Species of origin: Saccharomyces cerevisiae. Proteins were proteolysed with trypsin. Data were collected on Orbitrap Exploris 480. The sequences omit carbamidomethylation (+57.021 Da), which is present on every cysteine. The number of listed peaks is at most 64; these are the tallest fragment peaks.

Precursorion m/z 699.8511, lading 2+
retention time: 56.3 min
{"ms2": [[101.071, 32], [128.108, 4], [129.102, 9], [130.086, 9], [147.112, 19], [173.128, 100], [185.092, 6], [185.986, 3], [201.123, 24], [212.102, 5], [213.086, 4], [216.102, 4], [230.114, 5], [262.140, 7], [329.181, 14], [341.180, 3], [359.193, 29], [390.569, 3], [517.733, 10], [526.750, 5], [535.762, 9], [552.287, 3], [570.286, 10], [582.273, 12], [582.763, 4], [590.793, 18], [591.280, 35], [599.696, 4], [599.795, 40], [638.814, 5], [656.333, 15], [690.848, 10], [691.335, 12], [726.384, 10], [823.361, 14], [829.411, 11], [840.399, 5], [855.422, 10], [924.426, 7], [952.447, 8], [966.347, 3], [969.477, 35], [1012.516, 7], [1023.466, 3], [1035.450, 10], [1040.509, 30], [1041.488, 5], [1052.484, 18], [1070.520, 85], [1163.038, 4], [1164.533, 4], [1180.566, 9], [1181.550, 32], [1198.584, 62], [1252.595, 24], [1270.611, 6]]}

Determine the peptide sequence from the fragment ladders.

The precursor m/z of 699.8511 at charge 2+ translates to a neutral mass of 1397.688 Da.

We read the y series from the C-terminus, starting from water plus a proton (19.018):
y1 147.112: +128.094 = K
y2 262.140: +115.028 = D
y3 359.193: +97.053 = P
y5 570.286: +211.093 = possibly N + P
y6 726.384: +156.098 = R
y7 855.422: +129.038 = E
y8 969.477: +114.055 = N
y9 1070.520: +101.043 = T
y10 1198.584: +128.064 = Q
From the end of the y ladder to the whole peptide (MH+): 200.11 = possibly L/I + S, or T + V

b series, N-terminal residue first, counted from a proton (1.007):
b2 201.123: +200.116 = possibly L/I + S, or T + V
b3 329.181: +128.058 = Q
b? 829.411: +500.230 = a gap that this step does not resolve
b? 1040.509: +211.098 = possibly N + P
b? 1252.595: +212.086 = possibly D + P
Subtract the last b ion from the whole peptide (MH+, less water): 128.09 = K

Result: [200.116 Da]QTNER[211.098 Da]PDK, incomplete where a mass is shown.

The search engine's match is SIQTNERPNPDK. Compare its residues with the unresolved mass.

Gap 200.116 -> SI (200.116)
Gap 211.098 -> PN (211.096)
Calculated mass 1397.690 Da; observed 1397.688 Da.

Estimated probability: 99%
Identified fragments: Q immonium (101.071) | y1-H2O (129.102) | y1-NH3 (130.086) | y1 (147.112) | a2 (173.128) | int(PD-CO) (185.092) | b2 (201.123) | int(PN) (212.102) | int(PD) (213.086) | int(QT) (230.114) | y2 (262.140) | b3 (329.181) | y3-H2O (341.180) | y3 (359.193) | y9-H2O++ (526.750) | y9++ (535.762) | y5 (570.286) | y10-H2O++ (590.793) | y10-NH3++ (591.280) | y10++ (599.795) | y11++ (656.333) | p-H2O++ (690.848) | p-NH3++ (691.335) | y6 (726.384) | b7 (829.411) | y7 (855.422) | y8-NH3 (952.447) | y8 (969.477) | a9 (1012.516) | b9-NH3 (1023.466) | b9 (1040.509) | y9 (1070.520) | y10-H2O (1180.566) | y10-NH3 (1181.550) | y10 (1198.584) | b11 (1252.595)